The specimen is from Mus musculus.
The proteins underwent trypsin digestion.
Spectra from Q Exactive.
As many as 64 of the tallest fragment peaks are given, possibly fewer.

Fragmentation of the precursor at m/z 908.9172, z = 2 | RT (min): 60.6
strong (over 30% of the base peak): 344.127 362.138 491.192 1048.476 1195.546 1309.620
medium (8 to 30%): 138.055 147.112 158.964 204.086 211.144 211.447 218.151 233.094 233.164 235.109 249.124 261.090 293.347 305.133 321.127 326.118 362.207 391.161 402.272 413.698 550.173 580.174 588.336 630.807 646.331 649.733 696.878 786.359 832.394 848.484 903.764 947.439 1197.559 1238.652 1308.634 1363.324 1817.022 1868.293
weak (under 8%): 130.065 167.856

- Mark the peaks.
  147.112: y1+ +K
218.151: y2+ +A
402.272: y4+ +AL
646.331: y6+ +DE
832.394: y8+ +GE
947.439: y9+ +D
1048.476: y10+ +T
1195.546: y11+ +F
1308.634: y12+ +I
261.090: b2+ +EM
362.138: b3+ +T
344.127: b3-H2O+
491.192: b4-H2O+
233.094: a2+
249.124: int TF
362.207: int TFI

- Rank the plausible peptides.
  EMTFIFTDGEDEALAK (prob. 99%)